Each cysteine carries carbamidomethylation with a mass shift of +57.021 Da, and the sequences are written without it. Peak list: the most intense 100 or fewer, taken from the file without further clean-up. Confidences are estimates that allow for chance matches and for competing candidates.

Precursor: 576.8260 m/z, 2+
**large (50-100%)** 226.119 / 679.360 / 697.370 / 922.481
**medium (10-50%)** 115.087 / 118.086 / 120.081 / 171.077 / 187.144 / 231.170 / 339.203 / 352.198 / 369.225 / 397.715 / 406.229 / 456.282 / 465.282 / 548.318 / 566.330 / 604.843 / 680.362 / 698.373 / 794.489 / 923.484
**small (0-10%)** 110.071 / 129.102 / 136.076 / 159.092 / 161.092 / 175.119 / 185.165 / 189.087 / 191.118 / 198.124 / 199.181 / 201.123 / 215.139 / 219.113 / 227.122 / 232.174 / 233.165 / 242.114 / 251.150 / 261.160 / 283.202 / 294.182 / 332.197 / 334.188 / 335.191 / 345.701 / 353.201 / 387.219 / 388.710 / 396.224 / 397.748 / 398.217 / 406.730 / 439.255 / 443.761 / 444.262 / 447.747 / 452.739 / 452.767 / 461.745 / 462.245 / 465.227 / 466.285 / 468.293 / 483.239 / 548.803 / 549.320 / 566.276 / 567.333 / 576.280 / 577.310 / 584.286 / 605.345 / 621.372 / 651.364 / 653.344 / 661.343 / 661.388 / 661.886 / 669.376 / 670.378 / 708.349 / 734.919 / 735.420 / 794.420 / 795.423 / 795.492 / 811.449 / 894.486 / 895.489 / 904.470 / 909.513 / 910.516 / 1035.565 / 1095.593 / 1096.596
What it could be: {"TIHLTMPQLV": 0.99}
Modified residues: none; Formula: C52H89N13O14S; Calculated monoisotopic mass: 1151.6373 Da; Error: +0.2 ppm; Explained intensity: 67%; Cleavages seen: 8 of 9; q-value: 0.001; Neutral mass: 1151.637 Da
Fragment annotation: 118.086 = y(1)+, 231.170 = y(2)+, 456.282 = y(4)+, 215.139 = b(2)+, 352.198 = b(3)+, 465.282 = b(4)+, 566.330 = b(5)+, 697.370 = b(6)+, 794.420 = b(7)+, 397.715 = b(7)++, 922.481 = b(8)+, 461.745 = b(8)++, 1035.565 = b(9)+, 439.255 = y(4)-NH3+, 334.188 = b(3)-H2O+, 548.318 = b(5)-H2O+, 679.360 = b(6)-H2O+, 388.710 = b(7)-H2O++, 904.470 = b(8)-H2O+, 452.739 = b(8)-H2O++, 187.144 = a(2)+, 669.376 = a(6)+, 894.486 = a(8)+, 198.124 = PQ-CO internal, 226.119 = PQ internal, 251.150 = IH internal, 339.203 = PQL internal, 483.239 = HLTM internal, 110.071 = imm(H), 227.122 = PQ internal iso1, 232.174 = y(2)+ iso1, 353.201 = b(3)+ iso1, 398.217 = b(7)++ iso1, 462.245 = b(8)++ iso1, 466.285 = b(4)+ iso1, 549.320 = b(5)-H2O+ iso1, 567.333 = b(5)+ iso1, 670.378 = a(6)+ iso1, 680.362 = b(6)-H2O+ iso1, 698.373 = b(6)+ iso1, 795.423 = b(7)+ iso1, 895.489 = a(8)+ iso1, 923.484 = b(8)+ iso1

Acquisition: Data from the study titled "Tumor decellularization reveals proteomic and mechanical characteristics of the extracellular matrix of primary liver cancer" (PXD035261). The sample comes from Homo sapiens. Enzymatic digestion was performed using trypsin. For these measurements the instrument was Orbitrap Fusion Lumos and fragmentation was done by HCD.